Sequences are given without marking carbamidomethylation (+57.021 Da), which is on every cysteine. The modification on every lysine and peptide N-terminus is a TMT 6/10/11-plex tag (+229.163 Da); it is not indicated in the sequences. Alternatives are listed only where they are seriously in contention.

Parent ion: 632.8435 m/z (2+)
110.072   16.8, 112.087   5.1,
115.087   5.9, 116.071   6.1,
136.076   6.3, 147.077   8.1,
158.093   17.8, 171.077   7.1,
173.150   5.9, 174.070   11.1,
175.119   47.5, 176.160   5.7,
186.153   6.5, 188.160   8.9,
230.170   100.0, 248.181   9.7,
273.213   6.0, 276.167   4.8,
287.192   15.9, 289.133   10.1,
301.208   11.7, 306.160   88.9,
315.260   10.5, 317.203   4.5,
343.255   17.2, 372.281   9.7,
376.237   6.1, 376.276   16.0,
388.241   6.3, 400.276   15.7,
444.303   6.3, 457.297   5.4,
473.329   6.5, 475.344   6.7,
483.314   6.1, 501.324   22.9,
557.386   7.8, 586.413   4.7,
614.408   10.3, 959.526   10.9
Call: GLTITEDMR
Assignment confidence: 99%
Modified residues: only the fixed ones; Theoretical neutral mass: 1263.6696 Da; Explained intensity: 64%; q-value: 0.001; Order taken from the database: T5-D7
Fragment ions: 175.12 is y1, 306.16 is y2, 287.19 is b1, 400.28 is b2, 501.32 is b3, 614.41 is b4, 959.53 is b7, 158.09 is y1-NH3, 289.13 is y2-NH3, 483.31 is b3-H2O, 372.28 is a2, 473.33 is a3, 586.41 is a4, 112.09 is imm(R-NH3), 230.17 is intact tag

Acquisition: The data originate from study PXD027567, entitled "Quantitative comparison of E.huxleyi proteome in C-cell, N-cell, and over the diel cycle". The origin of the sample is Emiliania huxleyi. Cleaved with trypsin. The mass spectrometer used was Q Exactive HF, with HCD as the fragmentation method.